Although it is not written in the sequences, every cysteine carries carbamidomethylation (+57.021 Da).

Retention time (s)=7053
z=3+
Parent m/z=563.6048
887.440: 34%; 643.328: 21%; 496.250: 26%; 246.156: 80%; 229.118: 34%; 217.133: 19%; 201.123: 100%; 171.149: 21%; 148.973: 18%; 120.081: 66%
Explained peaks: a2 (201.123), immonium F (120.081), b2 (229.118), y7 (887.440), y4 (496.250), y5 (643.328)
Rank 1: DLVVDMEPFFASYR
Certainty: 90%
Molecular formula: C78H113N17O23S | Calculated monoisotopic mass: 1687.7916 Da | Mass error: +0.6 ppm | Bonds covered: 4 of 13 | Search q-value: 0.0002 | Neutral mass: 1687.793 Da

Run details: The sample comes from Microbacterium sp. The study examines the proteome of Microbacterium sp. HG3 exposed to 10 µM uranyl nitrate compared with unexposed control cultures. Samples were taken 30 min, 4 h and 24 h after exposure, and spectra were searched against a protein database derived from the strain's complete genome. The sample: strain: HG3. enzyme=trypsin. Run on Q Exactive HF.